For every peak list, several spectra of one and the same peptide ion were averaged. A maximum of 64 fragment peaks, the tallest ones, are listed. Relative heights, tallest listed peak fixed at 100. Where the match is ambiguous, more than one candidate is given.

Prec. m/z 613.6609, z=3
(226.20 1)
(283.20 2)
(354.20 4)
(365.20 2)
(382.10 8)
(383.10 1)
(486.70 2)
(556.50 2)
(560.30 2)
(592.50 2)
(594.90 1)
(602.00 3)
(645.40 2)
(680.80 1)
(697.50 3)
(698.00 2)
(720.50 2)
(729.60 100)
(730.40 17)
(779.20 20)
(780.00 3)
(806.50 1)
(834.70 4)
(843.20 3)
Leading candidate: GPQVPAGLPM[Oxidation]TEEQLKK
Probability: 0.90
Modified residues: oxidation on M10 | Species: Escherichia coli | Residues whose order the peaks leave open: G1-P2, P5-L8, P9-K17
Annotated peaks:
| m/z | ion |
|---|---|
| 283.20 | b3 |
| 354.20 | a4 |
| 382.10 | b4 |
| 383.10 | b4 isotope |
| 720.50 | b8 |
| 729.60 | y13++ |
| 779.20 | y14++ |
| 843.20 | y15++ |

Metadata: The biological source of the sample is Escherichia coli. Fragmentation = CID. Expect fragment mass errors of up to 0.5 m/z.